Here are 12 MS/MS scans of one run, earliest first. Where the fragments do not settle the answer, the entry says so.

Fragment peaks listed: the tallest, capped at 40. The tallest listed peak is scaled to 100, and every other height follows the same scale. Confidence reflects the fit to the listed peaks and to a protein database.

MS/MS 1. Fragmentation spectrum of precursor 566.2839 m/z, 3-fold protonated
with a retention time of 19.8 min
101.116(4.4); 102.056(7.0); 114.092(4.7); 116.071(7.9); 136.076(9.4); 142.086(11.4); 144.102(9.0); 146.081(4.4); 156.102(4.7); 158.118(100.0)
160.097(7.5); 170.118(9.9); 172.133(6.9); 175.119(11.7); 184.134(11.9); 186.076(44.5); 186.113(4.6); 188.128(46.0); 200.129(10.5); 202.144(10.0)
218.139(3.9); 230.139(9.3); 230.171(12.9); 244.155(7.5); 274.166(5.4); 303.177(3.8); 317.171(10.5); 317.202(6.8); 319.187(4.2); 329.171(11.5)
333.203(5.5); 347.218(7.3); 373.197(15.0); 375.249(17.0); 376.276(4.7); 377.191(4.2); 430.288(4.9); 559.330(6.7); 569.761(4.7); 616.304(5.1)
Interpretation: [TMT6plex]-SIEEREEEYQR
Confidence in the match: 90%
Monoisotopic mass: 1695.8267 Da; Error: +1.9 ppm; Share of listed intensity explained: 15%; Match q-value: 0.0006
Peak assignments:
101.116(4.4) <?>; 102.056(7.0) <imm E>; 114.092(4.7) <?>; 116.071(7.9) <?>; 136.076(9.4) <imm Y>; 142.086(11.4) <?>; 144.102(9.0) <?>; 146.081(4.4) <?>; 156.102(4.7) <?>; 158.118(100.0) <?>
160.097(7.5) <?>; 170.118(9.9) <?>; 172.133(6.9) <?>; 175.119(11.7) <y1>; 184.134(11.9) <?>; 186.076(44.5) <?>; 186.113(4.6) <?>; 188.128(46.0) <?>; 200.129(10.5) <?>; 202.144(10.0) <?>
218.139(3.9) <?>; 230.139(9.3) <?>; 230.171(12.9) <whole tag>; 244.155(7.5) <?>; 274.166(5.4) <?>; 303.177(3.8) <y2>; 317.171(10.5) <?>; 317.202(6.8) <b1>; 319.187(4.2) <?>; 329.171(11.5) <?>
333.203(5.5) <?>; 347.218(7.3) <?>; 373.197(15.0) <?>; 375.249(17.0) <?>; 376.276(4.7) <?>; 377.191(4.2) <?>; 430.288(4.9) <b2>; 559.330(6.7) <b3>; 569.761(4.7) <y8(2+)>; 616.304(5.1) <b8(2+)>

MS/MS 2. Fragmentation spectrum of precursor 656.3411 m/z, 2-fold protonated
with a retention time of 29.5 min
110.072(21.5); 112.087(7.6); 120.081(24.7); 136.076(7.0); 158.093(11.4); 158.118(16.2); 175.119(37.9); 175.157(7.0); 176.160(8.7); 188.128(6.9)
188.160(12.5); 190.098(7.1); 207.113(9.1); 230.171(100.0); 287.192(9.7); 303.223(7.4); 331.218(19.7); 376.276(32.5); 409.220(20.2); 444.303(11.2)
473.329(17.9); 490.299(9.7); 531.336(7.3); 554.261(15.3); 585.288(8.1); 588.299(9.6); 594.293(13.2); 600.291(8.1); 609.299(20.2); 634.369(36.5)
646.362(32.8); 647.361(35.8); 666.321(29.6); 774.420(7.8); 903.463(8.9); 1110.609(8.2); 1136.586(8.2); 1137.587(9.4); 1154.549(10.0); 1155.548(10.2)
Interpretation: [TMT6plex]-TISDQESFR
Confidence in the match: 99%
Monoisotopic mass: 1310.6669 Da; Error: +0.5 ppm; Share of listed intensity explained: 48%; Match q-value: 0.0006; Protein: Unconventional myosin-X (Myo10, F8VQB6); Protein positions: 299-307
Peak assignments:
110.072(21.5) <?>; 112.087(7.6) <imm R-NH3>; 120.081(24.7) <imm F>; 136.076(7.0) <?>; 158.093(11.4) <y1-NH3>; 158.118(16.2) <?>; 175.119(37.9) <y1>; 175.157(7.0) <?>; 176.160(8.7) <?>; 188.128(6.9) <?>
188.160(12.5) <?>; 190.098(7.1) <?>; 207.113(9.1) <?>; 230.171(100.0) <whole tag>; 287.192(9.7) <?>; 303.223(7.4) <a1>; 331.218(19.7) <b1>; 376.276(32.5) <?>; 409.220(20.2) <y3>; 444.303(11.2) <b2>
473.329(17.9) <?>; 490.299(9.7) <?>; 531.336(7.3) <b3>; 554.261(15.3) <?>; 585.288(8.1) <?>; 588.299(9.6) <?>; 594.293(13.2) <?>; 600.291(8.1) <?>; 609.299(20.2) <?>; 634.369(36.5) <?>
646.362(32.8) <b4>; 647.361(35.8) <?>; 666.321(29.6) <y5>; 774.420(7.8) <b5>; 903.463(8.9) <b6>; 1110.609(8.2) <?>; 1136.586(8.2) <?>; 1137.587(9.4) <?>; 1154.549(10.0) <?>; 1155.548(10.2) <?>

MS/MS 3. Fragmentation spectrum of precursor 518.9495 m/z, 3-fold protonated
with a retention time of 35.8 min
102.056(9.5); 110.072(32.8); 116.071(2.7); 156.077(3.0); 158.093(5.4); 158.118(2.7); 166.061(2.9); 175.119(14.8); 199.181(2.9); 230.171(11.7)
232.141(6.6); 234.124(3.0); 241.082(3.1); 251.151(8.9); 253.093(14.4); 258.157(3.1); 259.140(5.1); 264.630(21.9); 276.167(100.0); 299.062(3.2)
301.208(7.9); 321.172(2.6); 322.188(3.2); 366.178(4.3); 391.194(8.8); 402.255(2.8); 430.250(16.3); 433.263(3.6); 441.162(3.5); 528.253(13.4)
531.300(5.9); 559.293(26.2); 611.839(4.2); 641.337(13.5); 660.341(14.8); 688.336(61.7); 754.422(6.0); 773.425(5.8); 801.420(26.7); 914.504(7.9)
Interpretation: [TMT6plex]-AEEELLLHDTR
Confidence in the match: 99%
Monoisotopic mass: 1553.8252 Da; Error: +0.9 ppm; Share of listed intensity explained: 91%; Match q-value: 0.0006; Protein: Protein phosphatase 1 regulatory subunit 12C (Ppp1r12c, Q3UMT1); Protein positions: 204-214
Peak assignments:
102.056(9.5) <imm E>; 110.072(32.8) <imm H>; 116.071(2.7) <?>; 156.077(3.0) <?>; 158.093(5.4) <y1-NH3>; 158.118(2.7) <?>; 166.061(2.9) <?>; 175.119(14.8) <y1>; 199.181(2.9) <?>; 230.171(11.7) <whole tag>
232.141(6.6) <?>; 234.124(3.0) <?>; 241.082(3.1) <?>; 251.151(8.9) <internal LH>; 253.093(14.4) <internal HD>; 258.157(3.1) <y2-H2O>; 259.140(5.1) <y2-NH3>; 264.630(21.9) <y4(2+)>; 276.167(100.0) <y2>; 299.062(3.2) <?>
301.208(7.9) <b1>; 321.172(2.6) <y5(2+)>; 322.188(3.2) <?>; 366.178(4.3) <internal LHD>; 391.194(8.8) <y3>; 402.255(2.8) <a2>; 430.250(16.3) <b2>; 433.263(3.6) <?>; 441.162(3.5) <?>; 528.253(13.4) <y4>
531.300(5.9) <a3>; 559.293(26.2) <b3>; 611.839(4.2) <?>; 641.337(13.5) <y5>; 660.341(14.8) <a4>; 688.336(61.7) <b4>; 754.422(6.0) <y6>; 773.425(5.8) <a5>; 801.420(26.7) <b5>; 914.504(7.9) <b6>

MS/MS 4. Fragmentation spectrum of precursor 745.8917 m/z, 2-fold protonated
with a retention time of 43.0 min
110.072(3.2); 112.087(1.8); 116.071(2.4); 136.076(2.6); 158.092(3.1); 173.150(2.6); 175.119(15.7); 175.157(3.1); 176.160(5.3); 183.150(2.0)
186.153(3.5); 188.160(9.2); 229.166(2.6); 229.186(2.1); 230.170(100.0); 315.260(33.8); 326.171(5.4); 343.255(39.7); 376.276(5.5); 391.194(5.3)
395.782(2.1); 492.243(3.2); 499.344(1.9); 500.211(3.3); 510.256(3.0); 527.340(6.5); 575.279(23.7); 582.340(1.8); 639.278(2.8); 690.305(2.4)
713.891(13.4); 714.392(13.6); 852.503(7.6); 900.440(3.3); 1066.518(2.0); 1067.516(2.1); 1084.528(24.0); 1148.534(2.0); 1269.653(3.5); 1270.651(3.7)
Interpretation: [TMT6plex]-LPSPLDM[Oxidation]TSER
Confidence in the match: 99%
Monoisotopic mass: 1489.7649 Da; Error: +2.6 ppm; Share of listed intensity explained: 83%; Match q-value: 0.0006; Protein: Elongation factor-like GTPase 1 (Efl1, Q8C0D5); Protein positions: 363-373
Peak assignments:
110.072(3.2) <?>; 112.087(1.8) <imm R-NH3>; 116.071(2.4) <?>; 136.076(2.6) <?>; 158.092(3.1) <y1-NH3>; 173.150(2.6) <?>; 175.119(15.7) <y1>; 175.157(3.1) <?>; 176.160(5.3) <?>; 183.150(2.0) <?>
186.153(3.5) <?>; 188.160(9.2) <?>; 229.166(2.6) <?>; 229.186(2.1) <?>; 230.170(100.0) <whole tag>; 315.260(33.8) <a1>; 326.171(5.4) <internal PLD>; 343.255(39.7) <b1>; 376.276(5.5) <?>; 391.194(5.3) <y3>
395.782(2.1) <?>; 492.243(3.2) <y4>; 499.344(1.9) <a3>; 500.211(3.3) <?>; 510.256(3.0) <internal PSPLD>; 527.340(6.5) <b3>; 575.279(23.7) <y5-CH4SO>; 582.340(1.8) <?>; 639.278(2.8) <y5>; 690.305(2.4) <y6-CH4SO>
713.891(13.4) <p-CH4SO(2+)>; 714.392(13.6) <p-CH4SO(2+) M+1>; 852.503(7.6) <b6>; 900.440(3.3) <y8-CH4SO>; 1066.518(2.0) <?>; 1067.516(2.1) <?>; 1084.528(24.0) <y10-CH4SO>; 1148.534(2.0) <y10>; 1269.653(3.5) <?>; 1270.651(3.7) <?>

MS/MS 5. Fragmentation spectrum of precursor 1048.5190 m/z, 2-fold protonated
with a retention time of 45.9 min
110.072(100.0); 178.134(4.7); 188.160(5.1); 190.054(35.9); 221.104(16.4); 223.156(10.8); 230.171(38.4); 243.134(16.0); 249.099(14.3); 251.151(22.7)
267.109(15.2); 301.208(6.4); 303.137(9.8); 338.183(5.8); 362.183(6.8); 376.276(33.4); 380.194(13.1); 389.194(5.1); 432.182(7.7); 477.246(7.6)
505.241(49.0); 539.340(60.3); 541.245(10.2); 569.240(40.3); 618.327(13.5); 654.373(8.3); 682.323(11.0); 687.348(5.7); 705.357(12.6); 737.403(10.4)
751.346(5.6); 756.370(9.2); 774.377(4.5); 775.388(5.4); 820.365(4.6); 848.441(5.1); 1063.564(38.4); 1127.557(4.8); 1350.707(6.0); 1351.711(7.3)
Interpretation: [Acetyl]-M[Oxidation]LEHLSSLPTQM[Oxidation]DYK[TMT6plex]
Confidence in the match: 99%
Monoisotopic mass: 2095.0169 Da; Error: +3.1 ppm; Share of listed intensity explained: 88%; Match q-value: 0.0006; Protein: Signal peptidase complex subunit 1 (Spcs1, Q9D958); Protein positions: 60-74
Peak assignments:
110.072(100.0) <imm H>; 178.134(4.7) <?>; 188.160(5.1) <?>; 190.054(35.9) <b1>; 221.104(16.4) <?>; 223.156(10.8) <internal HL-CO>; 230.171(38.4) <whole tag>; 243.134(16.0) <internal LE>; 249.099(14.3) <internal EH-H2O>; 251.151(22.7) <internal HL>
267.109(15.2) <internal EH>; 301.208(6.4) <?>; 303.137(9.8) <b2>; 338.183(5.8) <internal HLS>; 362.183(6.8) <internal LEH-H2O>; 376.276(33.4) <y1>; 380.194(13.1) <internal LEH>; 389.194(5.1) <?>; 432.182(7.7) <b3>; 477.246(7.6) <?>
505.241(49.0) <b4-CH4SO>; 539.340(60.3) <y2>; 541.245(10.2) <a4>; 569.240(40.3) <b4>; 618.327(13.5) <b5-CH4SO>; 654.373(8.3) <y3>; 682.323(11.0) <b5>; 687.348(5.7) <?>; 705.357(12.6) <b6-CH4SO>; 737.403(10.4) <y4-CH4SO>
751.346(5.6) <b6-H2O>; 756.370(9.2) <?>; 774.377(4.5) <?>; 775.388(5.4) <?>; 820.365(4.6) <?>; 848.441(5.1) <?>; 1063.564(38.4) <y7-CH4SO>; 1127.557(4.8) <y7>; 1350.707(6.0) <y10-CH4SO>; 1351.711(7.3) <y10-CH4SO M+1>

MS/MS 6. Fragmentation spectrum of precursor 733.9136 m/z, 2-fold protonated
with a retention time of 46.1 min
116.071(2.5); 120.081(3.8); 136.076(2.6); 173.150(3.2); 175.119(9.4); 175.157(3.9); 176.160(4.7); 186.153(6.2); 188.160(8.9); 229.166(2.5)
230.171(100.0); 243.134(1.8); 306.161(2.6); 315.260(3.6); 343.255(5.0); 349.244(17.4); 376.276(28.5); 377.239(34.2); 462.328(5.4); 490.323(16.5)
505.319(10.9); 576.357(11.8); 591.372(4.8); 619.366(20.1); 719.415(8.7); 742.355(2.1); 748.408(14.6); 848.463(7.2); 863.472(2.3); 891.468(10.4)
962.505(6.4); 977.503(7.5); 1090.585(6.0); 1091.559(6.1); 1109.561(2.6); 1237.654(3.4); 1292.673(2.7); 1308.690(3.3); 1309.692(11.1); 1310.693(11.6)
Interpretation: [TMT6plex]-FLETGAENK[TMT6plex]
Confidence in the match: 55%
Other candidates: [TMT6plex]-FLETGANEK[TMT6plex] - 35%
The order of two neighbouring residues is in doubt.
Peak assignments (top candidate):
116.071(2.5) <?>; 120.081(3.8) <imm F>; 136.076(2.6) <?>; 173.150(3.2) <?>; 175.119(9.4) <?>; 175.157(3.9) <?>; 176.160(4.7) <?>; 186.153(6.2) <?>; 188.160(8.9) <?>; 229.166(2.5) <?>
230.171(100.0) <whole tag>; 243.134(1.8) <?>; 306.161(2.6) <?>; 315.260(3.6) <?>; 343.255(5.0) <?>; 349.244(17.4) <a1>; 376.276(28.5) <y1>; 377.239(34.2) <b1>; 462.328(5.4) <a2>; 490.323(16.5) <b2>
505.319(10.9) <?>; 576.357(11.8) <?>; 591.372(4.8) <a3>; 619.366(20.1) <b3>; 719.415(8.7) <?>; 742.355(2.1) <?>; 748.408(14.6) <?>; 848.463(7.2) <?>; 863.472(2.3) <?>; 891.468(10.4) <?>
962.505(6.4) <?>; 977.503(7.5) <?>; 1090.585(6.0) <?>; 1091.559(6.1) <b8>; 1109.561(2.6) <?>; 1237.654(3.4) <?>; 1292.673(2.7) <?>; 1308.690(3.3) <?>; 1309.692(11.1) <?>; 1310.693(11.6) <?>

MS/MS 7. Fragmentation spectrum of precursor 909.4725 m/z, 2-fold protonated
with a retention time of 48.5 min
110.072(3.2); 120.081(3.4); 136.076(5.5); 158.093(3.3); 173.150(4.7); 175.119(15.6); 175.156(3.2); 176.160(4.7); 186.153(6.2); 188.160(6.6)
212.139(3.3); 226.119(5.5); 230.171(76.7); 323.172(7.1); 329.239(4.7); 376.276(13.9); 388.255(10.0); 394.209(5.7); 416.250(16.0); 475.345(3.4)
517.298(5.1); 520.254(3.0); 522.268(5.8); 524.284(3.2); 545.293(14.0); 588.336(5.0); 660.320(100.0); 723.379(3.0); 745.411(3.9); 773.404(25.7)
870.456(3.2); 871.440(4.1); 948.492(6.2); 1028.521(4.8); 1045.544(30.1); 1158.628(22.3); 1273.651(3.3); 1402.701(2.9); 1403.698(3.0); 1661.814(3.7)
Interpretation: [TMT6plex]-WEDLPPQAQSYVR
Confidence in the match: 99%
Monoisotopic mass: 1816.9311 Da; Error: -0.4 ppm; Share of listed intensity explained: 84%; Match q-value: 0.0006; Protein: Adenylosuccinate synthetase isozyme 1 (Adss1, P28650); Protein positions: 419-431
Peak assignments:
110.072(3.2) <?>; 120.081(3.4) <?>; 136.076(5.5) <imm Y>; 158.093(3.3) <y1-NH3>; 173.150(4.7) <?>; 175.119(15.6) <y1>; 175.156(3.2) <?>; 176.160(4.7) <?>; 186.153(6.2) <?>; 188.160(6.6) <?>
212.139(3.3) <?>; 226.119(5.5) <internal PQ>; 230.171(76.7) <whole tag>; 323.172(7.1) <internal PPQ>; 329.239(4.7) <?>; 376.276(13.9) <?>; 388.255(10.0) <a1>; 394.209(5.7) <internal PPQA>; 416.250(16.0) <b1>; 475.345(3.4) <?>
517.298(5.1) <a2>; 520.254(3.0) <?>; 522.268(5.8) <internal PPQAQ>; 524.284(3.2) <y4>; 545.293(14.0) <b2>; 588.336(5.0) <?>; 660.320(100.0) <b3>; 723.379(3.0) <y6>; 745.411(3.9) <a4>; 773.404(25.7) <b4>
870.456(3.2) <b5>; 871.440(4.1) <?>; 948.492(6.2) <y8>; 1028.521(4.8) <y9-NH3>; 1045.544(30.1) <y9>; 1158.628(22.3) <y10>; 1273.651(3.3) <y11>; 1402.701(2.9) <y12>; 1403.698(3.0) <y12 M+1>; 1661.814(3.7) <?>

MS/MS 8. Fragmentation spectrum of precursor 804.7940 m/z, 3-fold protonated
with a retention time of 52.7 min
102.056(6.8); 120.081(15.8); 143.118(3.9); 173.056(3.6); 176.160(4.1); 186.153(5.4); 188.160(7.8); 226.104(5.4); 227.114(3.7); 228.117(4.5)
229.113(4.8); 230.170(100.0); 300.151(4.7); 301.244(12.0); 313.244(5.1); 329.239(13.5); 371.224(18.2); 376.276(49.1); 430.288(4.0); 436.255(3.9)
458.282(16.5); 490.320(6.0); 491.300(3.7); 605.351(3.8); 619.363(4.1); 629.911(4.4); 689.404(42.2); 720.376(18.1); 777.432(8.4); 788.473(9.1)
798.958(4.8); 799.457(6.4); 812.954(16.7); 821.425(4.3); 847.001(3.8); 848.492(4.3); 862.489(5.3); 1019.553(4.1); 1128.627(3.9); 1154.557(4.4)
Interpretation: [TMT6plex]-VEFDTFGELK[TMT6plex]VPTDK[TMT6plex]
Confidence in the match: 99%
Monoisotopic mass: 2411.3557 Da; Error: +1.9 ppm; Share of listed intensity explained: 74%; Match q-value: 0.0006; Protein: Fumarate hydratase, mitochondrial (Fh, P97807); Protein positions: 49-63
Peak assignments:
102.056(6.8) <imm E>; 120.081(15.8) <imm F>; 143.118(3.9) <?>; 173.056(3.6) <?>; 176.160(4.1) <?>; 186.153(5.4) <?>; 188.160(7.8) <?>; 226.104(5.4) <?>; 227.114(3.7) <?>; 228.117(4.5) <?>
229.113(4.8) <?>; 230.170(100.0) <whole tag>; 300.151(4.7) <?>; 301.244(12.0) <a1>; 313.244(5.1) <?>; 329.239(13.5) <b1>; 371.224(18.2) <?>; 376.276(49.1) <y1>; 430.288(4.0) <a2>; 436.255(3.9) <?>
458.282(16.5) <b2>; 490.320(6.0) <?>; 491.300(3.7) <y2>; 605.351(3.8) <b3>; 619.363(4.1) <?>; 629.911(4.4) <y7(2+)>; 689.404(42.2) <y4>; 720.376(18.1) <b4>; 777.432(8.4) <?>; 788.473(9.1) <y5>
798.958(4.8) <?>; 799.457(6.4) <?>; 812.954(16.7) <b10(2+)>; 821.425(4.3) <b5>; 847.001(3.8) <y11(2+)>; 848.492(4.3) <?>; 862.489(5.3) <b11(2+)>; 1019.553(4.1) <?>; 1128.627(3.9) <?>; 1154.557(4.4) <b8>

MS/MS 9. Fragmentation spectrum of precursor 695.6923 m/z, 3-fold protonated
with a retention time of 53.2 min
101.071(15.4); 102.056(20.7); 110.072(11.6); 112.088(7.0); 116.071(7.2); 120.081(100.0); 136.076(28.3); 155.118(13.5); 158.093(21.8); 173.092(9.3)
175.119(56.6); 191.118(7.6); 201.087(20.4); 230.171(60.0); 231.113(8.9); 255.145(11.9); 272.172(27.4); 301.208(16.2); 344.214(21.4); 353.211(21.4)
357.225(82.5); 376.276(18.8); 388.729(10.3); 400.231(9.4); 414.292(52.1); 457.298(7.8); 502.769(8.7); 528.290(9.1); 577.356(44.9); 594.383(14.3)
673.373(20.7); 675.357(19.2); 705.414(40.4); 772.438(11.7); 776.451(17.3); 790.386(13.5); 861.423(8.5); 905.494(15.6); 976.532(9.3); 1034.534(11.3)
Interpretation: [TMT6plex]-ALYQAEAFTADFQQPR
Confidence in the match: 99%
Monoisotopic mass: 2084.0530 Da; Error: +1.0 ppm; Share of listed intensity explained: 70%; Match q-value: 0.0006; Protein: Serine (or cysteine) peptidase inhibitor, clade A, member 3N (Serpina3n, G3X8T9); Protein positions: 157-172
Peak assignments:
101.071(15.4) <imm Q>; 102.056(20.7) <imm E>; 110.072(11.6) <?>; 112.088(7.0) <imm R-NH3>; 116.071(7.2) <?>; 120.081(100.0) <imm F>; 136.076(28.3) <imm Y>; 155.118(13.5) <?>; 158.093(21.8) <y1-NH3>; 173.092(9.3) <internal TA>
175.119(56.6) <y1>; 191.118(7.6) <?>; 201.087(20.4) <internal AE>; 230.171(60.0) <whole tag>; 231.113(8.9) <?>; 255.145(11.9) <y2-NH3>; 272.172(27.4) <y2>; 301.208(16.2) <b1>; 344.214(21.4) <?>; 353.211(21.4) <?>
357.225(82.5) <?>; 376.276(18.8) <?>; 388.729(10.3) <?>; 400.231(9.4) <y3>; 414.292(52.1) <b2>; 457.298(7.8) <?>; 502.769(8.7) <?>; 528.290(9.1) <y4>; 577.356(44.9) <b3>; 594.383(14.3) <?>
673.373(20.7) <?>; 675.357(19.2) <y5>; 705.414(40.4) <b4>; 772.438(11.7) <?>; 776.451(17.3) <b5>; 790.386(13.5) <y6>; 861.423(8.5) <y7>; 905.494(15.6) <b6>; 976.532(9.3) <b7>; 1034.534(11.3) <?>

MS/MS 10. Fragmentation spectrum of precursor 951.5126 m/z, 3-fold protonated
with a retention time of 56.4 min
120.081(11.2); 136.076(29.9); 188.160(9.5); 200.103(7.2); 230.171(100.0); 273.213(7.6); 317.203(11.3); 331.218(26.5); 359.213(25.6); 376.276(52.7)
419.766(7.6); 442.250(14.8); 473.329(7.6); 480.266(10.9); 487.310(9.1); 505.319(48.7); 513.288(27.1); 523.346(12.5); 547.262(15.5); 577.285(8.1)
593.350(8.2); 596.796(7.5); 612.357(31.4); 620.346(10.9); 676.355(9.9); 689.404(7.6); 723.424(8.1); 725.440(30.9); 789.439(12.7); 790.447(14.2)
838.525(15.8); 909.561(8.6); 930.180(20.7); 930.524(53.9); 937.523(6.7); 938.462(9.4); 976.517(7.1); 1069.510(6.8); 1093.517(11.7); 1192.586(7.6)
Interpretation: [TMT6plex]-EM[Oxidation]AVLIAQALQTINYGRDDEK[TMT6plex]
Confidence in the match: 90%
Monoisotopic mass: 2851.5155 Da; Error: +0.2 ppm; Share of listed intensity explained: 66%; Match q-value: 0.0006; Protein: Inositol monophosphatase 2 (Impa2, Q91UZ5); Protein positions: 270-290
Peak assignments:
120.081(11.2) <?>; 136.076(29.9) <imm Y>; 188.160(9.5) <?>; 200.103(7.2) <?>; 230.171(100.0) <whole tag>; 273.213(7.6) <?>; 317.203(11.3) <?>; 331.218(26.5) <a1>; 359.213(25.6) <b1>; 376.276(52.7) <y1>
419.766(7.6) <?>; 442.250(14.8) <b2-CH4SO>; 473.329(7.6) <?>; 480.266(10.9) <?>; 487.310(9.1) <y2-H2O>; 505.319(48.7) <y2>; 513.288(27.1) <b3-CH4SO>; 523.346(12.5) <?>; 547.262(15.5) <?>; 577.285(8.1) <b3>
593.350(8.2) <?>; 596.796(7.5) <?>; 612.357(31.4) <b4-CH4SO>; 620.346(10.9) <y3>; 676.355(9.9) <b4>; 689.404(7.6) <?>; 723.424(8.1) <?>; 725.440(30.9) <b5-CH4SO>; 789.439(12.7) <b5>; 790.447(14.2) <?>
838.525(15.8) <b6-CH4SO>; 909.561(8.6) <b7-CH4SO>; 930.180(20.7) <p-CH4SO(3+)>; 930.524(53.9) <?>; 937.523(6.7) <?>; 938.462(9.4) <?>; 976.517(7.1) <?>; 1069.510(6.8) <?>; 1093.517(11.7) <?>; 1192.586(7.6) <?>

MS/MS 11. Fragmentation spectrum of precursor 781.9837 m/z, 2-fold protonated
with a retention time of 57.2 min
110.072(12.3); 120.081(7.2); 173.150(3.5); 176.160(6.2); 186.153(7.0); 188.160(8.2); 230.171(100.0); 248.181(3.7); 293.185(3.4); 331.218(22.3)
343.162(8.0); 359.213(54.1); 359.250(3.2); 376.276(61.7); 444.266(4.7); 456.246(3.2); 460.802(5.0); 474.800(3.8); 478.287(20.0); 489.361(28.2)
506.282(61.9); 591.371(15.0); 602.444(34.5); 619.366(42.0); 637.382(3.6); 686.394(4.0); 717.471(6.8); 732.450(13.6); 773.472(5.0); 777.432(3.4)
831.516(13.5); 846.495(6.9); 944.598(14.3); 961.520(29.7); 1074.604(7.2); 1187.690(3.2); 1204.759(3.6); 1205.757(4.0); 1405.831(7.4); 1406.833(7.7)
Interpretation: [TMT6plex]-EFIINDILK[TMT6plex]
Confidence in the match: 99%
Monoisotopic mass: 1561.9485 Da; Error: +2.8 ppm; Share of listed intensity explained: 87%; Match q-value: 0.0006; Protein: Vacuolar protein sorting 13D (Vps13d, B1ART2); Protein positions: 4045-4053
Peak assignments:
110.072(12.3) <?>; 120.081(7.2) <imm F>; 173.150(3.5) <?>; 176.160(6.2) <?>; 186.153(7.0) <?>; 188.160(8.2) <?>; 230.171(100.0) <whole tag>; 248.181(3.7) <?>; 293.185(3.4) <?>; 331.218(22.3) <a1>
343.162(8.0) <internal IND>; 359.213(54.1) <b1>; 359.250(3.2) <y1-NH3>; 376.276(61.7) <y1>; 444.266(4.7) <?>; 456.246(3.2) <internal IIND>; 460.802(5.0) <?>; 474.800(3.8) <?>; 478.287(20.0) <a2>; 489.361(28.2) <y2>
506.282(61.9) <b2>; 591.371(15.0) <a3>; 602.444(34.5) <y3>; 619.366(42.0) <b3>; 637.382(3.6) <?>; 686.394(4.0) <?>; 717.471(6.8) <y4>; 732.450(13.6) <b4>; 773.472(5.0) <p-NH3(2+)>; 777.432(3.4) <?>
831.516(13.5) <y5>; 846.495(6.9) <b5>; 944.598(14.3) <y6>; 961.520(29.7) <b6>; 1074.604(7.2) <b7>; 1187.690(3.2) <b8>; 1204.759(3.6) <y8>; 1205.757(4.0) <y8 M+1>; 1405.831(7.4) <?>; 1406.833(7.7) <?>

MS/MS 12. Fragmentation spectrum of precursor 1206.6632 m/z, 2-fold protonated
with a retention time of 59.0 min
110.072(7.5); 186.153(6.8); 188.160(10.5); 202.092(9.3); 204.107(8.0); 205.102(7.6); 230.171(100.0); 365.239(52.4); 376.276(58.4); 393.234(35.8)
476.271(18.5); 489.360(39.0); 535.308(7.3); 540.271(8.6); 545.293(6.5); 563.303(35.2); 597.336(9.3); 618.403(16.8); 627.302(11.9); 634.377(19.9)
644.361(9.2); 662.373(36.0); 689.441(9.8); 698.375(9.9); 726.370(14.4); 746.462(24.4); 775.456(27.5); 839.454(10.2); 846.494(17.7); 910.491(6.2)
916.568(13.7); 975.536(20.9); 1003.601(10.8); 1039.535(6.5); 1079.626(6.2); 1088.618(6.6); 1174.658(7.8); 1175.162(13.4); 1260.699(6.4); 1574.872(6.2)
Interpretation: [TMT6plex]-YM[Oxidation]SVIAELEQSGLGAELK[TMT6plex]
Confidence in the match: 99%
Monoisotopic mass: 2411.3024 Da; Error: +3.9 ppm; Share of listed intensity explained: 84%; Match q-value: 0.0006; Protein: ATP synthase mitochondrial F1 complex assembly factor 1 (Atpaf1, Q811I0); Protein positions: 299-316
Peak assignments:
110.072(7.5) <?>; 186.153(6.8) <?>; 188.160(10.5) <?>; 202.092(9.3) <?>; 204.107(8.0) <?>; 205.102(7.6) <?>; 230.171(100.0) <whole tag>; 365.239(52.4) <a1>; 376.276(58.4) <y1>; 393.234(35.8) <b1>
476.271(18.5) <b2-CH4SO>; 489.360(39.0) <y2>; 535.308(7.3) <?>; 540.271(8.6) <b2>; 545.293(6.5) <?>; 563.303(35.2) <b3-CH4SO>; 597.336(9.3) <?>; 618.403(16.8) <y3>; 627.302(11.9) <b3>; 634.377(19.9) <?>
644.361(9.2) <?>; 662.373(36.0) <b4-CH4SO>; 689.441(9.8) <y4>; 698.375(9.9) <a4>; 726.370(14.4) <b4>; 746.462(24.4) <y5>; 775.456(27.5) <b5-CH4SO>; 839.454(10.2) <b5>; 846.494(17.7) <b6-CH4SO>; 910.491(6.2) <b6>
916.568(13.7) <y7>; 975.536(20.9) <b7-CH4SO>; 1003.601(10.8) <y8>; 1039.535(6.5) <b7>; 1079.626(6.2) <?>; 1088.618(6.6) <b8-CH4SO>; 1174.658(7.8) <p-CH4SO(2+)>; 1175.162(13.4) <p-CH4SO(2+) M+1>; 1260.699(6.4) <y10>; 1574.872(6.2) <?>

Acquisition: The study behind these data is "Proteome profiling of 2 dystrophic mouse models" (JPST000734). Origin (species): Mus musculus. Conditions of this sample: strain: C57BL/6 background; material: tibialis anterior muscle; health: mixed: healthy and Duchenne muscular dystrophy models; multiplexed genotypes: wild type, mdx, mdx52 (3 mice each); fraction: IEF fraction 37. Protein digestion was performed with trypsin. Which instrument and fragmentation? Q Exactive and HCD.